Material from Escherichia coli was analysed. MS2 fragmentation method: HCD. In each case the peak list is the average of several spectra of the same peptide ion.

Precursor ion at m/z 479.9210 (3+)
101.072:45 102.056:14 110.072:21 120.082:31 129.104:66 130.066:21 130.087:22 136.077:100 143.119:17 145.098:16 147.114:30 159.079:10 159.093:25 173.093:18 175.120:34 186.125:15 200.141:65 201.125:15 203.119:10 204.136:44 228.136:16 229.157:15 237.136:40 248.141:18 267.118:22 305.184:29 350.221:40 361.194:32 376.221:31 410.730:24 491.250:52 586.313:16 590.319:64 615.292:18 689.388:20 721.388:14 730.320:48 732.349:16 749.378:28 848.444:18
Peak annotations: 147.114 is y1 +K | 204.136 is y2 +G | 305.184 is y3 +T | 376.221 is y4 +A | 491.250 is y5 +D | 590.319 is y6 +V | 689.388 is y7 +V | 586.313 is b4 | 749.378 is b5 +Y | 848.444 is b6 +V | 129.104 is y1-H2O | 130.087 is y1-NH3 | 186.125 is y2-H2O | 732.349 is b5-NH3 | 721.388 is a5 | 145.098 is internal AT-CO | 159.079 is internal TG | 173.093 is internal AT | 136.077 is immonium Y | 159.093 is immonium W
Assignment: KRDWYVVDATGK
Confidence in the match: very strong, 99%
Next best: none close
PTMs: none
Theoretical neutral mass: 1436.7412 Da
Intensity explained: 54%
Bonds covered: 8 of 11
Protein match: Large ribosomal subunit protein uL13 (rplM, P0AA10)
Protein positions: 12-23
Protein's organism: Escherichia coli
Order not shown by the fragments: K1-W4